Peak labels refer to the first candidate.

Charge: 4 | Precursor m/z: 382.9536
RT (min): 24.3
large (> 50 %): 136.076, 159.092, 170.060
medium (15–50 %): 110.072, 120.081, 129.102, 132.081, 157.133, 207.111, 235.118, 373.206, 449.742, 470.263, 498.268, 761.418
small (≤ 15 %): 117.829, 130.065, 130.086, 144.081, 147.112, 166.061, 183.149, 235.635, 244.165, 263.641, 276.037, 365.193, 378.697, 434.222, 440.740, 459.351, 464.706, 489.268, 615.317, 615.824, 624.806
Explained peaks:
136.076 immonium Y
159.092 immonium W
498.268 y8 2+
449.742 y7 2+
470.263 y4
235.118 internal PH
110.072 immonium H
129.102 y1-H2O
761.418 y6
373.206 y3
130.086 y1-NH3
615.824 y10 2+ 13C
378.697 p-NH3 4+
147.112 y1
615.317 y10 2+
440.740 y7-H2O 2+
489.268 y8-H2O 2+
235.635 y4 2+
Best hit: WLAYPHYKPPEK
Est. probability: 99%
Mods: none; Mass error: -1.4 ppm; Taxon: Homo sapiens; Order not shown by the fragments: W1-L2, A3-Y4, Y7-K8, P10-E11

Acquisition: The sample was taken from Homo sapiens. Experimental condition: run type: fraction series; strain: Hep3B; material: cells; health: hepatocellular carcinoma; method: Q Exactive, data-dependent LC-MS/MS; fraction: fraction 12. Precursor fragmentation: HCD.